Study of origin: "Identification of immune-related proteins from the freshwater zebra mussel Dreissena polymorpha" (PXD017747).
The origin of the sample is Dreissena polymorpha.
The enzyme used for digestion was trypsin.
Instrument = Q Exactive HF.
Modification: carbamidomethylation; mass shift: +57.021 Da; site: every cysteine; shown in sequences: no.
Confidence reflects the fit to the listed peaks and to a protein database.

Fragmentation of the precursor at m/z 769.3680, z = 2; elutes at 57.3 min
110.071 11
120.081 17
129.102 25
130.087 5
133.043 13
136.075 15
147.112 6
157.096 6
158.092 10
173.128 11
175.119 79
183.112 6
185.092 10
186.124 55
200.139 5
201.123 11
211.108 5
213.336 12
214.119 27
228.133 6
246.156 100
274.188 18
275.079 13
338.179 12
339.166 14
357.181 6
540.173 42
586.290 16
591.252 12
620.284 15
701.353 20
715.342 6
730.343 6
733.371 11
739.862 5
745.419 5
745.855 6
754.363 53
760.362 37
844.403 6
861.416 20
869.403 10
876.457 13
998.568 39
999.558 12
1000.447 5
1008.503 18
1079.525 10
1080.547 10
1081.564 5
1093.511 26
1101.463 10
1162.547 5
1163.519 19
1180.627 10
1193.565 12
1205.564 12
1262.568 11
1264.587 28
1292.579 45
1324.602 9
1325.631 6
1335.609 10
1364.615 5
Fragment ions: none
Putative peptide: unidentified
Precursor neutral mass: 1536.721 Da